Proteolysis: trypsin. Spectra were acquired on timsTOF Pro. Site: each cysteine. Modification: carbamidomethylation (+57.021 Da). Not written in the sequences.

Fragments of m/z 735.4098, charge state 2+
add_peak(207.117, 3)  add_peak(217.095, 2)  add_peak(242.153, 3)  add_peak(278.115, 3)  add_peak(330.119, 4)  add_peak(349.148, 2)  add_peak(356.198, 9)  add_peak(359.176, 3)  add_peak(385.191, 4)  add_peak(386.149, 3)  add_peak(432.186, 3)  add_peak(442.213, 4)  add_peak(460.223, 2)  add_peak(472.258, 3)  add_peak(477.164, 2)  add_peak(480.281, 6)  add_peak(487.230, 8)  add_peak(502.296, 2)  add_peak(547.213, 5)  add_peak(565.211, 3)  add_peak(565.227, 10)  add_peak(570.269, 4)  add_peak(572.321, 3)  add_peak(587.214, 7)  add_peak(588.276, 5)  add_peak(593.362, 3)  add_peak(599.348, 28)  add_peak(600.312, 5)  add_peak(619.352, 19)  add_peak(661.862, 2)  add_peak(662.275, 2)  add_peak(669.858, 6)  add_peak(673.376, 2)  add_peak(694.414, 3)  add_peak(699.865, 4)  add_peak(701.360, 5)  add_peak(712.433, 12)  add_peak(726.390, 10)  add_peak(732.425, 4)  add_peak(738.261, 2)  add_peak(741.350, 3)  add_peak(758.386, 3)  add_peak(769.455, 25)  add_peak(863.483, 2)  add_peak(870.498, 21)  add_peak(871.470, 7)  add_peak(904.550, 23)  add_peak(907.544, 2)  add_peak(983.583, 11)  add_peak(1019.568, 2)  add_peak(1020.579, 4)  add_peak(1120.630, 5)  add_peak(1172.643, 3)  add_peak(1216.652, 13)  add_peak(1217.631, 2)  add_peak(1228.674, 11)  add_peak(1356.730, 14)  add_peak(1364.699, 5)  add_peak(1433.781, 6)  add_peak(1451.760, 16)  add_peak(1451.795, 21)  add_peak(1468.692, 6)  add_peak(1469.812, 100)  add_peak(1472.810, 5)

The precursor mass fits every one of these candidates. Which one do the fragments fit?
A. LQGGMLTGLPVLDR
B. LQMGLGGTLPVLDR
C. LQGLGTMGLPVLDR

A. Matching b and y ions: 15 for A, 10 for B and 10 for C.

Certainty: 99%
Ions assigned:
- 502.296: y4
- 599.348: y5
- 712.433: y6
- 769.455: y7
- 870.498: y8
- 983.583: y9
- 1228.674: y12
- 1356.730: y13
- 242.153: b2
- 356.198: b4
- 487.230: b5
- 600.312: b6
- 701.360: b7
- 758.386: b8
- 871.470: b9
- 694.414: y6-H2O
- 669.858: y13-H2O++
- 741.350: b8-NH3
- 572.321: a6
- 1469.812: parent
- 359.176: int. GGML
Probably co-isolated: AYNTDPITLFSVK/2 at m/z 734.89, with b3 349.148, y4 480.281, b5 565.227, y5 593.362, b6 662.275, y8 904.550, y9 1019.568